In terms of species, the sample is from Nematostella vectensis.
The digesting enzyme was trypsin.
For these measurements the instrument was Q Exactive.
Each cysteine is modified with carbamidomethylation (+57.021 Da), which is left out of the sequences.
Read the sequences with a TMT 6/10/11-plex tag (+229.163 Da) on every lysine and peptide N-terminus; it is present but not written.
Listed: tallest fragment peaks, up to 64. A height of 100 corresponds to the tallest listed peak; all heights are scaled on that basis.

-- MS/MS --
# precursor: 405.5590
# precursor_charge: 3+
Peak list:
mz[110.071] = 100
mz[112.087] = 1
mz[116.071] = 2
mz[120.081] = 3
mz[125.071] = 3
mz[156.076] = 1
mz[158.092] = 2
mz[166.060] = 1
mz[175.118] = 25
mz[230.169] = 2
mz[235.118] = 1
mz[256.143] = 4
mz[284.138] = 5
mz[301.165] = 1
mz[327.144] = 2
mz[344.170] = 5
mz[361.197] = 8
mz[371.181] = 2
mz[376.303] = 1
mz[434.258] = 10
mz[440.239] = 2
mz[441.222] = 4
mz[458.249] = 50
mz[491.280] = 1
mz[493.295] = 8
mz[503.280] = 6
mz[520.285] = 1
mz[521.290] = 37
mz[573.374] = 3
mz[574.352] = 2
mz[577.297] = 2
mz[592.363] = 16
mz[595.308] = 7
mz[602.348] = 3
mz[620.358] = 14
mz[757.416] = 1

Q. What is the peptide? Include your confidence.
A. GFSVHPWR
Estimated confidence: 99%
Next best: -

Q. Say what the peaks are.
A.
immonium H: 110.071
y3: 458.249
b3: 521.290
y1: 175.118
a4: 592.363
b4: 620.358
b2: 434.258
y2: 361.197
a3: 493.295
y4: 595.308
b3-H2O: 503.280
internal-PW: 284.138
y2-NH3: 344.170
y3-NH3: 441.222
internal-PW-CO: 256.143
b4-H2O: 602.348
immonium F: 120.081
y1-NH3: 158.092
intact tag: 230.169
y4-H2O: 577.297
y3-H2O: 440.239
internal-HP: 235.118
immonium R-NH3: 112.087
b5: 757.416

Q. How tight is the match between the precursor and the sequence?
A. m/z (calc) = 405.5592; error = -0.6 ppm.

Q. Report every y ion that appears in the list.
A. y1, y2, y3 and y4.

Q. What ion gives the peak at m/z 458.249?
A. Ion y3 is the peak at m/z 458.249: the last 3 residues (PWR), charge 1+.

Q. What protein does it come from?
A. Uncharacterized protein (NEMVEDRAFT_v1g177334, A7RFX6), residues 43 to 50; it is shared, with other genes numbering 1.